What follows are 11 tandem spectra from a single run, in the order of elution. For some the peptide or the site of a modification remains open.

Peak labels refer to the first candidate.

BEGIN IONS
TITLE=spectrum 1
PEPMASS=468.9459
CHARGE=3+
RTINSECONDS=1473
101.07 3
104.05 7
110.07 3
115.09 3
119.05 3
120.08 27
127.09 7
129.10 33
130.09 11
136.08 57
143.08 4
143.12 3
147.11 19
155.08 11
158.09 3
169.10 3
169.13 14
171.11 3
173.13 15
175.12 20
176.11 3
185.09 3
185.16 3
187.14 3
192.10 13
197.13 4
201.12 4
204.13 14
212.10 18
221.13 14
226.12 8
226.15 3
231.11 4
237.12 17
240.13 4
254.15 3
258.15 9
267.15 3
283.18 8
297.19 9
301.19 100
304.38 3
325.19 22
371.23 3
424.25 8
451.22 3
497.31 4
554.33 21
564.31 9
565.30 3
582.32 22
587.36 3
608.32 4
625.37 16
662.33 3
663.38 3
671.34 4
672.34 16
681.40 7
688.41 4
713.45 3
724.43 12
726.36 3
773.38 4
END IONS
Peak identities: nothing assigned
Ranked matches: unknown
Observed mass: 1403.816 Da

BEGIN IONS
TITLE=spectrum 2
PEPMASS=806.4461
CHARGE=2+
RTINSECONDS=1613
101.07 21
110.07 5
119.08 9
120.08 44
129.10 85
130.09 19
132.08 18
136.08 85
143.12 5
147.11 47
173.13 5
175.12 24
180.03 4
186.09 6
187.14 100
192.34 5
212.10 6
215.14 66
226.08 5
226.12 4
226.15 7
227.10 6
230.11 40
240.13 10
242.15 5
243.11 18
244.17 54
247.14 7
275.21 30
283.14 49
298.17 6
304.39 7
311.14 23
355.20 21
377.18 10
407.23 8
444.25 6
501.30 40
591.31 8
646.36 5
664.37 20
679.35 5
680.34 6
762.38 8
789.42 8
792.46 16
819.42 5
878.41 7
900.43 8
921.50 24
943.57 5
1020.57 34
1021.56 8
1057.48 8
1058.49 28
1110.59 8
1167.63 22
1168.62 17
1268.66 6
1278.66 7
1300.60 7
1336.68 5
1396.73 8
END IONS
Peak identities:
| m/z | ion |
|---|---|
| 187.14 | a2 |
| 129.10 | y1-H2O |
| 136.08 | Imm-Y |
| 215.14 | b2 |
| 147.11 | y1 |
| 120.08 | Imm-F |
| 501.30 | y4 |
| 230.11 | int(TQ) |
| 1020.57 | y8 |
| 275.21 | y2 |
| 921.50 | y7 |
| 1167.63 | y9 |
| 355.20 | int(PEK) |
| 101.07 | Imm-Q |
| 664.37 | y5 |
| 130.09 | y1-NH3 |
| 792.46 | y6 |
| 377.18 | int(TQF) |
| 1110.59 | b9 |
| 1396.73 | y11 |
| 591.31 | b5 |
| 247.14 | int(FV) |
| 1278.66 | y10-NH3 |
| 444.25 | b4 |
| 212.10 | int(TQ-H2O) |
| 227.10 | int(PE) |
| 298.17 | b3-H2O |
| 646.36 | y5-H2O |
| 819.42 | b7 |
| 1336.68 | b11 |
Ranked matches:
- TLTQFVEKYPEKK with an M+1 precursor (very strong)
Calculated monoisotopic mass: 1609.8716 Da
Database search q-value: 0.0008
Observed mass: 1610.878 Da (M+1 peak)

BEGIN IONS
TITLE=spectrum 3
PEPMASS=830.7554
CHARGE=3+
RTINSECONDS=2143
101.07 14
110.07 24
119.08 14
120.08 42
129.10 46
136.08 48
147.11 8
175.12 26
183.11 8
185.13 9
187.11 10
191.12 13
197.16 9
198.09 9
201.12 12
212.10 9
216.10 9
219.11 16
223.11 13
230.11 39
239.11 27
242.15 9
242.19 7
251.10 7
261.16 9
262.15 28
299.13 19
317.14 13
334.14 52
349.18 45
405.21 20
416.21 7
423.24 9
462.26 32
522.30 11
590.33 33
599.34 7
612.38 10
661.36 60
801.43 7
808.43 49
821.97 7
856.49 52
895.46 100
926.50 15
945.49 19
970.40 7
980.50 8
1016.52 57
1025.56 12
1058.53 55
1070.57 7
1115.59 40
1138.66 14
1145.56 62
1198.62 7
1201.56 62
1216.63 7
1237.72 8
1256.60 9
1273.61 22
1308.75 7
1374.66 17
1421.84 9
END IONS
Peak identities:
| m/z | ion |
|---|---|
| 895.46 | y8 |
| 1145.56 | y10 |
| 661.36 | y6 |
| 1016.52 | b10 |
| 1058.53 | y9 |
| 808.43 | y7 |
| 136.08 | Imm-Y |
| 349.18 | y3 |
| 120.08 | Imm-F |
| 1115.59 | b11 |
| 230.11 | int(TQ) |
| 590.33 | y5 |
| 462.26 | y4 |
| 262.15 | y2 |
| 175.12 | y1 |
| 1273.61 | y11 |
| 299.13 | int(TQS-H2O) |
| 945.49 | b9 |
| 1374.66 | y12 |
| 219.11 | int(FA) |
| 101.07 | Imm-Q |
| 223.11 | int(SY-CO) |
| 317.14 | int(TQS) |
| 191.12 | int(FA-CO) |
| 201.12 | int(VT) |
| 216.10 | int(QS) |
| 198.09 | int(QS-H2O) |
| 212.10 | int(TQ-H2O) |
| 242.15 | int(QL) |
| 183.11 | int(VT-H2O) |
| 416.21 | int(VTQS) |
| 599.34 | b5 |
| 801.43 | b7 |
| 242.19 | b2 |
| 1198.62 | b12-H2O |
| 251.10 | int(SY) |
Ranked matches:
- KILEDTTSGAVTQSYSFAQLSSR with an M+1 precursor (very strong)
Calculated monoisotopic mass: 2488.2445 Da
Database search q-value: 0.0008
Observed mass: 2489.244 Da (M+1 peak)

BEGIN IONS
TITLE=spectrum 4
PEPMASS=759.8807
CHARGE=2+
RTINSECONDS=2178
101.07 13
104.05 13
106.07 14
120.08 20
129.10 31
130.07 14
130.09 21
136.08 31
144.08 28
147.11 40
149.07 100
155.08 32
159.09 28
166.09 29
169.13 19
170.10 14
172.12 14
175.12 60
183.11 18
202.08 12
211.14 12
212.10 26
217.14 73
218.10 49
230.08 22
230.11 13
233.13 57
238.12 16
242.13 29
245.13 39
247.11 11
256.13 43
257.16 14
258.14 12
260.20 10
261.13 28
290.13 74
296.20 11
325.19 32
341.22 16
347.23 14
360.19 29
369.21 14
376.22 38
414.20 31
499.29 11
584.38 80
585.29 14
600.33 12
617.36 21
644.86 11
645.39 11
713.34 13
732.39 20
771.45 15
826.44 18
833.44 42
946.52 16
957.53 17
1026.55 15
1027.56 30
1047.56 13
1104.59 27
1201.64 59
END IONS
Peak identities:
| m/z | ion |
|---|---|
| 290.13 | a2 |
| 1201.64 | y11 |
| 256.13 | int(PGT) |
| 833.44 | y7 |
| 147.11 | y1 |
| 376.22 | y3 |
| 129.10 | y1-H2O |
| 159.09 | Imm-W |
| 1104.59 | y10 |
| 617.36 | y5 |
| 130.09 | y1-NH3 |
| 732.39 | y6 |
| 238.12 | int(PGT-H2O) |
| 946.52 | y8 |
| 257.16 | y2-H2O |
| 585.29 | int(PGTLTN[Deamidated]) |
| 369.21 | int(PGTL) |
| 1047.56 | y9 |
| 101.07 | Imm-Q |
| 104.05 | Imm-M |
| 258.14 | y2-NH3 |
| 600.33 | y5-NH3 |
Ranked matches:
- WMPGTLTN[Deamidated]QITQK (very strong)
Calculated monoisotopic mass: 1517.7548 Da
Mass error: -5.2 ppm
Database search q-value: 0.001
Observed mass: 1517.747 Da

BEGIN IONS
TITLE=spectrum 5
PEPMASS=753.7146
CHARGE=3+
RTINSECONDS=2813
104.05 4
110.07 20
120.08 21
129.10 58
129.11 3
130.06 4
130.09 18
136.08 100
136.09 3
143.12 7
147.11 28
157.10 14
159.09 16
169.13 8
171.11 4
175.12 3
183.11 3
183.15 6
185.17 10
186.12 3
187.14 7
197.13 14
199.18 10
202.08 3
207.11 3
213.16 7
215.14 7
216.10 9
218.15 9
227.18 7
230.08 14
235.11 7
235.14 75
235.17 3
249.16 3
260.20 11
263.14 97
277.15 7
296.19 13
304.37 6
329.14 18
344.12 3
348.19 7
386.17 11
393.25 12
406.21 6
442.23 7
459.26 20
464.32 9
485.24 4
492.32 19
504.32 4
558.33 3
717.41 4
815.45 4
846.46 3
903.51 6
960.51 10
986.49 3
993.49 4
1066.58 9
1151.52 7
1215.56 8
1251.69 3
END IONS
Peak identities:
| m/z | ion |
|---|---|
| 136.08 | Imm-Y |
| 263.14 | b2 |
| 235.14 | a2 |
| 129.10 | y1-H2O |
| 147.11 | y1 |
| 459.26 | b4-H2O |
| 130.09 | y1-NH3 |
| 159.09 | Imm-W |
| 197.13 | int(LT-H2O) |
| 230.08 | int(ND) |
| 260.20 | y2 |
| 185.17 | int(VL-CO) |
| 1066.58 | y10 |
| 216.10 | int(TN) |
| 215.14 | int(LT) |
| 187.14 | int(LT-CO) |
| 213.16 | int(VL) |
| 143.12 | int(VA-CO) |
| 903.51 | y9 |
| 171.11 | int(VA) |
| 717.41 | y7 |
| 1251.69 | y12 |
| 186.12 | int(GK) |
| 202.08 | int(ND-CO) |
Ranked matches:
- YVLTNDDWGKYSVDVATALK with an M+1 precursor (moderate)
- YVLTN[Deamidated]DDWGKYSVDVATALK (very weak)
Either deamidation, or the instrument picked a heavier isotope.
Source protein: Thiamine pyrimidine synthase (PCOR1329_LOCUS11160, A0ABN9QEF1)
Observed mass: 2258.122 Da (M+1 peak)

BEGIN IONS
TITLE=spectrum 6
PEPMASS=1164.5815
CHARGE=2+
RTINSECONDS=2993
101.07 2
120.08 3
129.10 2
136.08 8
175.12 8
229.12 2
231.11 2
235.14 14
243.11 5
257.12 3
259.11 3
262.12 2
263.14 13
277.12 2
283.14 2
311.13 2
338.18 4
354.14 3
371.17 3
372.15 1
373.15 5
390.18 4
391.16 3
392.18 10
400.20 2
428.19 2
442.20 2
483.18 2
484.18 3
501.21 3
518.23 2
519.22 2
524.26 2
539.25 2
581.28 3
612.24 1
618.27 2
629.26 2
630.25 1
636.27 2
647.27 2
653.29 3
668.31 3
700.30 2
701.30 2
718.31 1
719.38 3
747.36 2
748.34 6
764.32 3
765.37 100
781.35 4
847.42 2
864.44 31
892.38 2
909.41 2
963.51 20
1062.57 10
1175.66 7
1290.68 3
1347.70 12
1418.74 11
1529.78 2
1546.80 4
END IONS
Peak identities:
| m/z | ion |
|---|---|
| 765.37 | y6 |
| 864.44 | y7 |
| 963.51 | y8 |
| 235.14 | a2 |
| 263.14 | b2 |
| 1347.70 | y12 |
| 1418.74 | y13 |
| 392.18 | b3 |
| 1062.57 | y9 |
| 136.08 | Imm-Y |
| 175.12 | y1 |
| 1175.66 | y10 |
| 748.34 | y6-NH3 |
| 243.11 | int(NQ) |
| 373.15 | int(EFN-H2O) |
| 1546.80 | y14 |
| 338.18 | y2 |
| 390.18 | int(FNQ) |
| 781.35 | b6 |
| 764.32 | b6-NH3 |
| 668.31 | y5 |
| 371.17 | int(NQQ) |
| 120.08 | Imm-F |
| 581.28 | y4 |
| 1290.68 | y11 |
| 653.29 | b5 |
| 257.12 | int(QQ) |
| 259.11 | int(EF-H2O) |
| 391.16 | int(EFN) |
| 747.36 | y6-H2O |
| 1529.78 | y14-NH3 |
| 519.22 | int(EFNQ) |
| 518.23 | int(FNQQ) |
| 229.12 | int(VE) |
| 539.25 | b4 |
| 892.38 | b7-NH3 |
| 262.12 | int(FN) |
| 909.41 | b7 |
| 428.19 | int(PSGW) |
| 636.27 | b5-NH3 |
| 277.12 | int(EF) |
| 442.20 | int(NQQA) |
| 101.07 | Imm-Q |
| 524.26 | y3 |
| 372.15 | int(QAGD) |
Ranked matches:
- YVEFNQQAGDLVVVPSGWYR with an M+1 precursor (very strong)
Calculated monoisotopic mass: 2326.1382 Da
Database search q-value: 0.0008
Source protein: JmjC domain-containing protein (PCOR1329_LOCUS82598, A0ABN9Y509)
Observed mass: 2327.148 Da (M+1 peak)

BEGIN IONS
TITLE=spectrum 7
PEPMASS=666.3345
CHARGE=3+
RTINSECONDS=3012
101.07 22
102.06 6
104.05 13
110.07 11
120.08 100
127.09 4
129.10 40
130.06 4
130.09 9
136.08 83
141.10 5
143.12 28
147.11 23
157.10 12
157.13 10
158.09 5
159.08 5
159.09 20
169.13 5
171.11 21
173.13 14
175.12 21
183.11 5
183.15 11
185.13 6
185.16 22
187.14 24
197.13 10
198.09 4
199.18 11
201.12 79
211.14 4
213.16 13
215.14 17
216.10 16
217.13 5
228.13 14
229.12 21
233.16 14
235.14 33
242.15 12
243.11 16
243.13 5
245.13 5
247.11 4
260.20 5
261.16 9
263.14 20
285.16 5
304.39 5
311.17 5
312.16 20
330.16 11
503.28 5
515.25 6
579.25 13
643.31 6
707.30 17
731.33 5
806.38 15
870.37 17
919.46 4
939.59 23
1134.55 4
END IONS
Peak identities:
| m/z | ion |
|---|---|
| 136.08 | Imm-Y |
| 201.12 | a2 |
| 101.07 | Imm-Q |
| 229.12 | b2 |
| 175.12 | y1 |
| 312.16 | b3-H2O |
| 870.37 | y7 |
| 707.30 | y6 |
| 243.11 | int(NGA) |
| 806.38 | y7-CH4SO |
| 579.25 | y5 |
| 104.05 | Imm-M |
| 242.15 | int(GAI) |
| 330.16 | b3 |
| 102.06 | Imm-E |
| 515.25 | y5-CH4SO |
| 643.31 | y6-CH4SO |
| 158.09 | y1-NH3 |
| 285.16 | int(ING) |
| 919.46 | y8-CH4SO |
| 1134.55 | y10-CH4SO |
Ranked matches:
- DITINGAISQLYQEM[Oxidation]AGR with an M+1 precursor (moderate)
Observed mass: 1995.982 Da (M+1 peak)

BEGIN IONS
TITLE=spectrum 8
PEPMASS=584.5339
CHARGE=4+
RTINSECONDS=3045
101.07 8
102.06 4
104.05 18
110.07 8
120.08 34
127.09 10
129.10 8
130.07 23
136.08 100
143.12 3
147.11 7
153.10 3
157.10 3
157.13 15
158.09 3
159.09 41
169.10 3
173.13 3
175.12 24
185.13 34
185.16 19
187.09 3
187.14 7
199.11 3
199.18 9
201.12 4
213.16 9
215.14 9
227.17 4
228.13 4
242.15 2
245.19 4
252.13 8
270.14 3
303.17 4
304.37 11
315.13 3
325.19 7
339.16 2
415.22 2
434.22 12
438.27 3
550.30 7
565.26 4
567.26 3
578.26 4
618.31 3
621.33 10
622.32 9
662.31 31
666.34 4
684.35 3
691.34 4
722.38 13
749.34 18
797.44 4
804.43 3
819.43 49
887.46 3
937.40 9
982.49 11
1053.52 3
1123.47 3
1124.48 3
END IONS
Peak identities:
| m/z | ion |
|---|---|
| 159.09 | Imm-W |
| 662.31 | y5 |
| 175.12 | y1 |
| 185.16 | a2 |
| 749.34 | y6 |
| 104.05 | Imm-M |
| 434.22 | y3 |
| 213.16 | b2 |
| 937.40 | y8 |
| 252.13 | int(PAT-H2O) |
| 101.07 | Imm-Q |
| 303.17 | y2 |
| 666.34 | b7-H2O |
| 102.06 | Imm-E |
| 797.44 | b8 |
| 565.26 | y4 |
| 1124.48 | y9 iso1 |
| 270.14 | int(PAT) |
| 158.09 | y1-NH3 |
| 315.13 | int(QGE) |
| 1123.47 | y9 |
| 684.35 | b7 |
| 415.22 | b4 |
Ranked matches:
- LVDSPATLVQGEWGMSPMMQR with an M+2 precursor (very strong)
Calculated monoisotopic mass: 2332.1014 Da
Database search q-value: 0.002
Observed mass: 2334.106 Da (M+2 peak)

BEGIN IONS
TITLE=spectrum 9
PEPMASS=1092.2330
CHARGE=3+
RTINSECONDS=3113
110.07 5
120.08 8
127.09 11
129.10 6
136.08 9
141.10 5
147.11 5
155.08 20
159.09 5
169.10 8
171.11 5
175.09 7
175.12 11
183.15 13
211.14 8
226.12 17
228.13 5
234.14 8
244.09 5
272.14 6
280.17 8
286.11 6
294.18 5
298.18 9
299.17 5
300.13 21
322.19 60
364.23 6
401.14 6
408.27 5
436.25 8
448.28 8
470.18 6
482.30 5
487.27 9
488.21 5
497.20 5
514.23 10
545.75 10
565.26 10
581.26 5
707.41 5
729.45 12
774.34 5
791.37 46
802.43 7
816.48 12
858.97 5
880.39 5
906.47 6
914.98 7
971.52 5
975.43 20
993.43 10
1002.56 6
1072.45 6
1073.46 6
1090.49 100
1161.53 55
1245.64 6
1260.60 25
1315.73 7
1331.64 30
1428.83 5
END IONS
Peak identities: nothing assigned
Ranked matches: no reliable match
Observed mass: 3273.677 Da

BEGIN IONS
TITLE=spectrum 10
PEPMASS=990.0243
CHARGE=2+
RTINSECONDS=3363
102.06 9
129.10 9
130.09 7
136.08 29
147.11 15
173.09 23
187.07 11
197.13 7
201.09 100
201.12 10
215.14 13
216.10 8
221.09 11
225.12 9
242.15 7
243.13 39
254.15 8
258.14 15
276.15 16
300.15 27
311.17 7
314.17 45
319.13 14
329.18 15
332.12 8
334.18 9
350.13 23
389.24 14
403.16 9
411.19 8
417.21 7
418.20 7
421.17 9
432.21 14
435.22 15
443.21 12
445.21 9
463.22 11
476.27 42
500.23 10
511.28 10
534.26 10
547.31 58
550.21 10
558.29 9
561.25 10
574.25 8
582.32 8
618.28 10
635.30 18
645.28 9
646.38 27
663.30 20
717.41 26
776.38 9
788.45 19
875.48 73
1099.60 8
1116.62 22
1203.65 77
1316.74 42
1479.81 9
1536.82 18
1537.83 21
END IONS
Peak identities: nothing assigned
Ranked matches: no confident match
Observed mass: 1978.034 Da

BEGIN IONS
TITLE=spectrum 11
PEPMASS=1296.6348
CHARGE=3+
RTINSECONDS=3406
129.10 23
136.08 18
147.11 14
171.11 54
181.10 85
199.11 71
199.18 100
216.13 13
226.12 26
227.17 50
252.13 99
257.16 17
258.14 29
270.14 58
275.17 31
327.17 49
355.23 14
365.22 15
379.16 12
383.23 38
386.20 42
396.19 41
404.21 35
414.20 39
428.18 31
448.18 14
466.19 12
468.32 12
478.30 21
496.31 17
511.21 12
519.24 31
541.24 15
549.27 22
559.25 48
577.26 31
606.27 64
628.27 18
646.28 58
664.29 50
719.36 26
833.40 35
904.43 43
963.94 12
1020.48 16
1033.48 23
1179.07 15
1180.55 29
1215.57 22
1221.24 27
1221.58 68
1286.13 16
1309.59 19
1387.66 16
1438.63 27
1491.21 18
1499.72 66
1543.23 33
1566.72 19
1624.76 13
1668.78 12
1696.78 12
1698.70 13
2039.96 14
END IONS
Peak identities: nothing assigned
Ranked matches: unassigned
Observed mass: 3886.883 Da

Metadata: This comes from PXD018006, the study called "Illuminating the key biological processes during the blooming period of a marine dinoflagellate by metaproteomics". The sample originates from Prorocentrum donghaiense. Sample conditions: material: cells (field phytoplankton); setting: coastal sea, dinoflagellate bloom area; extract: tryptic peptides, high-pH reversed-phase fraction. enzyme=trypsin. Which instrument and fragmentation? Q Exactive HF and HCD.